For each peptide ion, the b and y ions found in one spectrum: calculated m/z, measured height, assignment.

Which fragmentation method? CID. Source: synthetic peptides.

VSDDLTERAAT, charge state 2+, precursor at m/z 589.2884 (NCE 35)
m/z: 187.108 | abundance: 242 | ion: b2+
m/z: 191.103 | abundance: 317 | ion: y2+
m/z: 262.140 | abundance: 132 | ion: y3+
m/z: 274.145 | abundance: 2 | ion: y5++
m/z: 302.135 | abundance: 287 | ion: b3+
m/z: 381.211 | abundance: 23 | ion: y7++
m/z: 417.162 | abundance: 637 | ion: b4+
m/z: 418.241 | abundance: 991 | ion: y4+
m/z: 438.725 | abundance: 8 | ion: y8++
m/z: 458.722 | abundance: 586 | ion: b8++
m/z: 494.241 | abundance: 3354 | ion: b9++
m/z: 496.238 | abundance: 141 | ion: y9++
m/z: 529.759 | abundance: 10000 | ion: b10++
m/z: 530.246 | abundance: 4985 | ion: b5+
m/z: 539.754 | abundance: 302 | ion: y10++
m/z: 547.283 | abundance: 1609 | ion: y5+
m/z: 631.293 | abundance: 434 | ion: b6+
m/z: 648.331 | abundance: 3521 | ion: y6+
m/z: 760.336 | abundance: 367 | ion: b7+
m/z: 761.415 | abundance: 848 | ion: y7+
m/z: 876.442 | abundance: 484 | ion: y8+
m/z: 916.437 | abundance: 1057 | ion: b8+
m/z: 987.474 | abundance: 2153 | ion: b9+
m/z: 991.469 | abundance: 1077 | ion: y9+
m/z: 1058.511 | abundance: 1816 | ion: b10+
m/z: 1078.501 | abundance: 354 | ion: y10+

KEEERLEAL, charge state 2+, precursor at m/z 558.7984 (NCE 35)
m/z: 203.139 | abundance: 474 | ion: y2+
m/z: 258.145 | abundance: 386 | ion: b2+
m/z: 301.187 | abundance: 9 | ion: y5++
m/z: 332.182 | abundance: 68 | ion: y3+
m/z: 336.669 | abundance: 136 | ion: b5++
m/z: 387.187 | abundance: 495 | ion: b3+
m/z: 393.211 | abundance: 383 | ion: b6++
m/z: 430.230 | abundance: 11 | ion: y7++
m/z: 445.266 | abundance: 126 | ion: y4+
m/z: 457.733 | abundance: 5210 | ion: b7++
m/z: 493.251 | abundance: 4490 | ion: b8++
m/z: 516.230 | abundance: 266 | ion: b4+
m/z: 601.367 | abundance: 1392 | ion: y5+
m/z: 672.331 | abundance: 557 | ion: b5+
m/z: 730.409 | abundance: 2764 | ion: y6+
m/z: 785.415 | abundance: 654 | ion: b6+
m/z: 859.452 | abundance: 6343 | ion: y7+
m/z: 914.458 | abundance: 1061 | ion: b7+
m/z: 985.495 | abundance: 456 | ion: b8+
m/z: 988.495 | abundance: 10000 | ion: y8+

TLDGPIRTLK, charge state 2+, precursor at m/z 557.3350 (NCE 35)
m/z: 215.139 | abundance: 743 | ion: b2+
m/z: 260.197 | abundance: 86 | ion: y2+
m/z: 330.166 | abundance: 1262 | ion: b3+
m/z: 361.245 | abundance: 160 | ion: y3+
m/z: 364.245 | abundance: 138 | ion: y6++
m/z: 377.216 | abundance: 20 | ion: b7++
m/z: 387.187 | abundance: 75 | ion: b4+
m/z: 392.756 | abundance: 10000 | ion: y7++
m/z: 427.740 | abundance: 76 | ion: b8++
m/z: 450.269 | abundance: 1624 | ion: y8++
m/z: 484.240 | abundance: 134 | ion: b5+
m/z: 484.282 | abundance: 134 | ion: b9++
m/z: 506.811 | abundance: 374 | ion: y9++
m/z: 517.346 | abundance: 549 | ion: y4+
m/z: 597.324 | abundance: 37 | ion: b6+
m/z: 630.430 | abundance: 141 | ion: y5+
m/z: 727.482 | abundance: 760 | ion: y6+
m/z: 753.425 | abundance: 390 | ion: b7+
m/z: 784.504 | abundance: 3977 | ion: y7+
m/z: 854.473 | abundance: 244 | ion: b8+
m/z: 899.531 | abundance: 2489 | ion: y8+
m/z: 967.557 | abundance: 1140 | ion: b9+
m/z: 1012.615 | abundance: 16 | ion: y9+

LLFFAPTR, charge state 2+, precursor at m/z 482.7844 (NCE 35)
m/z: 175.119 | abundance: 212 | ion: y1+
m/z: 227.175 | abundance: 3284 | ion: b2+
m/z: 276.167 | abundance: 40 | ion: y2+
m/z: 296.166 | abundance: 47 | ion: y5++
m/z: 369.700 | abundance: 4219 | ion: y6++
m/z: 373.219 | abundance: 6177 | ion: y3+
m/z: 374.244 | abundance: 3525 | ion: b3+
m/z: 426.242 | abundance: 207 | ion: y7++
m/z: 444.257 | abundance: 6992 | ion: y4+
m/z: 521.312 | abundance: 2734 | ion: b4+
m/z: 591.325 | abundance: 4937 | ion: y5+
m/z: 592.349 | abundance: 5996 | ion: b5+
m/z: 689.402 | abundance: 18 | ion: b6+
m/z: 738.393 | abundance: 10000 | ion: y6+
m/z: 790.450 | abundance: 156 | ion: b7+
m/z: 851.477 | abundance: 255 | ion: y7+

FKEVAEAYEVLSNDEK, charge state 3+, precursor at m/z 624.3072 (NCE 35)
m/z: 196.095 | abundance: 14 | ion: y3++
m/z: 203.110 | abundance: 10 | ion: b3++
m/z: 253.116 | abundance: 3 | ion: y4++
m/z: 276.155 | abundance: 720 | ion: y2+
m/z: 276.171 | abundance: 720 | ion: b2+
m/z: 288.163 | abundance: 44 | ion: b5++
m/z: 296.632 | abundance: 53 | ion: y5++
m/z: 353.174 | abundance: 547 | ion: y6++
m/z: 388.203 | abundance: 266 | ion: b7++
m/z: 391.182 | abundance: 399 | ion: y3+
m/z: 402.709 | abundance: 744 | ion: y7++
m/z: 405.213 | abundance: 222 | ion: b3+
m/z: 467.230 | abundance: 275 | ion: y8++
m/z: 469.735 | abundance: 806 | ion: b8++
m/z: 504.282 | abundance: 414 | ion: b4+
m/z: 505.225 | abundance: 2668 | ion: y4+
m/z: 534.256 | abundance: 2854 | ion: b9++
m/z: 548.761 | abundance: 754 | ion: y9++
m/z: 575.319 | abundance: 1825 | ion: b5+
m/z: 583.790 | abundance: 5098 | ion: b10++
m/z: 584.280 | abundance: 5098 | ion: y10++
m/z: 592.257 | abundance: 10000 | ion: y5+
m/z: 640.332 | abundance: 3574 | ion: b11++
m/z: 648.801 | abundance: 283 | ion: y11++
m/z: 683.848 | abundance: 2286 | ion: b12++
m/z: 684.320 | abundance: 2286 | ion: y12++
m/z: 704.361 | abundance: 903 | ion: b6+
m/z: 705.341 | abundance: 5796 | ion: y6+
m/z: 733.854 | abundance: 61 | ion: y13++
m/z: 740.870 | abundance: 338 | ion: b13++
m/z: 775.398 | abundance: 1077 | ion: b7+
m/z: 798.375 | abundance: 916 | ion: y14++
m/z: 798.383 | abundance: 916 | ion: b14++
m/z: 804.410 | abundance: 1974 | ion: y7+
m/z: 862.904 | abundance: 1777 | ion: b15++
m/z: 933.452 | abundance: 718 | ion: y8+
m/z: 938.462 | abundance: 768 | ion: b8+
m/z: 1067.504 | abundance: 1279 | ion: b9+
m/z: 1096.516 | abundance: 135 | ion: y9+
m/z: 1166.573 | abundance: 612 | ion: b10+
m/z: 1167.553 | abundance: 453 | ion: y10+
m/z: 1279.657 | abundance: 31 | ion: b11+
m/z: 1296.595 | abundance: 7 | ion: y11+